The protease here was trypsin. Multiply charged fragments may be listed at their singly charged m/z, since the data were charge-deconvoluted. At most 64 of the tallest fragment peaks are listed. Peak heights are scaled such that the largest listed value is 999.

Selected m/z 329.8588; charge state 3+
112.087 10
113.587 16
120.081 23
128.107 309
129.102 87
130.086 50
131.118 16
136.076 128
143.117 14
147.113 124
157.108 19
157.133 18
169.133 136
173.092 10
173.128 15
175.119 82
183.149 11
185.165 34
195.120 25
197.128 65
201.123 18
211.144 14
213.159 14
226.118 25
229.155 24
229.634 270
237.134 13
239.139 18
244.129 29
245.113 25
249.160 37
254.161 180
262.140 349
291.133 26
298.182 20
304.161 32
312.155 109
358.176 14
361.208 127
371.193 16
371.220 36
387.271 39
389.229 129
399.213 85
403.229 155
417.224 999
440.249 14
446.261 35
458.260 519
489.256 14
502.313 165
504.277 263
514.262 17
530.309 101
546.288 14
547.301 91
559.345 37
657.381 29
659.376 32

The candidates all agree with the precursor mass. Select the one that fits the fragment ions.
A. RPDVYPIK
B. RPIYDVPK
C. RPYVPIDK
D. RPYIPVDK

Which one? D, RPYIPVDK.

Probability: 0.99
Annotated peaks:
m/z 112.087: imm(R-NH3)
m/z 129.102: y1-H2O
m/z 130.086: y1-NH3
m/z 136.076: imm(Y)
m/z 147.113: y1
m/z 169.133: internal PV-CO
m/z 183.149: internal IP-CO
m/z 197.128: internal PV
m/z 211.144: internal IP
m/z 229.634: y4++
m/z 237.134: b2-NH3
m/z 244.129: y2-H2O
m/z 245.113: y2-NH3
m/z 254.161: b2
m/z 262.140: y2
m/z 312.155: internal PVD
m/z 361.208: y3
m/z 389.229: a3
m/z 399.213: b3-H2O
m/z 417.224: b3
m/z 440.249: y4-H2O
m/z 458.260: y4
m/z 502.313: a4
m/z 530.309: b4